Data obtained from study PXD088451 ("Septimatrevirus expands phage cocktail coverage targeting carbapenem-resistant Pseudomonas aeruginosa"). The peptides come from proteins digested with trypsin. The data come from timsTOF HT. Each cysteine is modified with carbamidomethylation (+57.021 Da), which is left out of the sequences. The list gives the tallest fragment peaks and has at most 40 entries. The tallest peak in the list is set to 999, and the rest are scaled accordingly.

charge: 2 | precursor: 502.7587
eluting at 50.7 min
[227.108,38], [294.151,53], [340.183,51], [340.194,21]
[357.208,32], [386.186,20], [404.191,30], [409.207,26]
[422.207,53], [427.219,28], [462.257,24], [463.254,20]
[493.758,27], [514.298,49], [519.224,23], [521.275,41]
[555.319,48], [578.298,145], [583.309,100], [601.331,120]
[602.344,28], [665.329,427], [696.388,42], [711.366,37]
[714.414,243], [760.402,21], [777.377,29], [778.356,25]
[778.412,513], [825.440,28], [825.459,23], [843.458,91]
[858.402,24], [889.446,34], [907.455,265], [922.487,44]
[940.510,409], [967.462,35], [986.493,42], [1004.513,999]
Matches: {"PELSGVQM(+15.99)K": "99%"}
Modifications: oxidation on M8 | Chemical formula: C42H73N11O15S | Theoretical neutral mass: 1003.5008 Da | Share of listed intensity explained: 77% | Bond coverage: 8 of 8 | From protein: Capsid and scaffold protein (A0A6M4B771) | Termini: one end was not made by the enzyme | Residues the ladder does not order: none
Fragment assignments: [(294.151, "y2"), (422.207, "y3"), (521.275, "y4"), (578.298, "y5"), (665.329, "y6"), (778.412, "y7"), (907.455, "y8"), (340.183, "b3"), (427.219, "b4"), (583.309, "b6"), (711.366, "b7"), (858.402, "b8"), (514.298, "y5-CH4SO"), (601.331, "y6-CH4SO"), (714.414, "y7-CH4SO"), (760.402, "y7-H2O"), (843.458, "y8-CH4SO"), (889.446, "y8-H2O"), (409.207, "b4-H2O"), (1004.513, "p")]